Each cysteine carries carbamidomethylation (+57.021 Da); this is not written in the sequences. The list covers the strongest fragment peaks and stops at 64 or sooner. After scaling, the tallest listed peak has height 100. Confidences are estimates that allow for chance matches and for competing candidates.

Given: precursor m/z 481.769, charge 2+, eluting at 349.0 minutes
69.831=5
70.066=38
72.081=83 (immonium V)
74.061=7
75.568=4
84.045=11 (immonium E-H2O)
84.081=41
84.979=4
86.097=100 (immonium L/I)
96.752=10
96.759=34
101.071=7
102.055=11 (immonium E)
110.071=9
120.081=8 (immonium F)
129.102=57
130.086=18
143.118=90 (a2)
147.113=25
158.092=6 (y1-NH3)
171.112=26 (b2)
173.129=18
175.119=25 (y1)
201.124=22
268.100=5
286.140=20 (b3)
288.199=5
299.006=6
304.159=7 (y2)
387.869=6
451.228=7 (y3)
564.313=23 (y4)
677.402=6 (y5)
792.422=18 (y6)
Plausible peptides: {"AVDIIFER": "99%"}
Modified residues: none | Chemical formula: C44H71N11O13 | Theoretical neutral mass: 961.5233 Da | Bonds covered: 6 of 7 | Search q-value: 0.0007 | Order taken from the database: A1-V2

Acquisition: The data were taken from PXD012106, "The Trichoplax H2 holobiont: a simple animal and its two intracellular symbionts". The sample was sourced from Trichoplax sp. H2. Digestion of the proteins employed trypsin. Run on Q Exactive, fragmented with HCD.